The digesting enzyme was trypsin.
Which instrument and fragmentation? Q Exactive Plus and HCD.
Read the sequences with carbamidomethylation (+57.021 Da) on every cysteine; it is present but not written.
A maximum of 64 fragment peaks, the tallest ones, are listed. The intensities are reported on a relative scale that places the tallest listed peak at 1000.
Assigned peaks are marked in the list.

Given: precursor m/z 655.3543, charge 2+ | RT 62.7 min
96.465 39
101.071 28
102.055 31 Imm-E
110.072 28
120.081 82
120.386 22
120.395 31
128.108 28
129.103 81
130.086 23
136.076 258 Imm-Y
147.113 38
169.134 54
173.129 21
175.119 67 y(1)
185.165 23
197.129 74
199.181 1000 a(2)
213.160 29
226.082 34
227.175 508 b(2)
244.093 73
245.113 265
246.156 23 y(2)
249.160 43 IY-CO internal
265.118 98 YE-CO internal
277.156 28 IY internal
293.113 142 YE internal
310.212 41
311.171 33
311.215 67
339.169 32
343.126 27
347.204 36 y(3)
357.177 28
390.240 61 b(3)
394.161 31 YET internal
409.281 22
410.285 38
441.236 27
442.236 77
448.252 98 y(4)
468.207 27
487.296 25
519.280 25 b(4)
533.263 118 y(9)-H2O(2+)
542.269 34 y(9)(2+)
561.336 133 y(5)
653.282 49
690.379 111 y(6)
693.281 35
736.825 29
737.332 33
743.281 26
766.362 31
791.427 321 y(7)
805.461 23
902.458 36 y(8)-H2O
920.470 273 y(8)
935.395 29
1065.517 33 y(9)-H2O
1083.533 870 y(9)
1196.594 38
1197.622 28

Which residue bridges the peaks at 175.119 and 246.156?
The interval measures 71.037 and matches alanine (A), residue mass 71.037.

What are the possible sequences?
1. IIYETEITTAR: 99%

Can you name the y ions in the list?
y1, y2, y3, y4, y5, y6, y7, y8 and y9.

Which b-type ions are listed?
b2, b3 and b4.

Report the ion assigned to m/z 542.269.
For m/z 542.269, the assignment is y(9)(2+): the last 9 residues (YETEITTAR), charge 2+.